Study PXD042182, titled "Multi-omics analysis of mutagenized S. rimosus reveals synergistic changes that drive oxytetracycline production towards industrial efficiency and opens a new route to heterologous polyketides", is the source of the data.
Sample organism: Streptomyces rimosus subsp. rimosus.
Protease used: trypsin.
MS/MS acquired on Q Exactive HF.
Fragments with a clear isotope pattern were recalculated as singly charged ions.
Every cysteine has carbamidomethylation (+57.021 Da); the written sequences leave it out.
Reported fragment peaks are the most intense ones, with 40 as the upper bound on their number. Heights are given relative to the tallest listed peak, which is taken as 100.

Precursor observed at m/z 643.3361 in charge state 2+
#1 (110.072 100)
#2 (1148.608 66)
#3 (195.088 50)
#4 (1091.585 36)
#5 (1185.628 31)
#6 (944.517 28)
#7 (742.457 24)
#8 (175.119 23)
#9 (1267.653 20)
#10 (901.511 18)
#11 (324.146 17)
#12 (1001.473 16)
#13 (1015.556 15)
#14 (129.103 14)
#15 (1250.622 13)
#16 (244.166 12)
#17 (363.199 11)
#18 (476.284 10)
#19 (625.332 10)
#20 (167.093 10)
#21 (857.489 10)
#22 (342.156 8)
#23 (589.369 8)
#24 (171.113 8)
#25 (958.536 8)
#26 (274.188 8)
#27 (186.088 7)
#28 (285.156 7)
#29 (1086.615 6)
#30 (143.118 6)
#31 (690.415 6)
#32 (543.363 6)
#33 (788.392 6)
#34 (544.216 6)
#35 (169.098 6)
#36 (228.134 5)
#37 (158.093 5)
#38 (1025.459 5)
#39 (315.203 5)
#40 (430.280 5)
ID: HGFSDAQIAAIR
Confidence in the match: 99%
Other possibilities: n/a
PTMs: none | Precursor error: +0.1 ppm | Bond coverage: 8 of 11 | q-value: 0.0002 | Protein: Carbamoyl phosphate synthase large chain (carB, A0ABY3ZFN0) | Protein's organism: Streptomyces rimosus
Peak annotations: 175.119 y1, 430.280 y4, 543.363 y5, 742.457 y7, 857.489 y8, 944.517 y9, 1091.585 y10, 1148.608 y11, 195.088 b2, 342.156 b3, 544.216 b5, 158.093 y1-17, 324.146 b3-18, 167.093 a2, 110.072 immonium H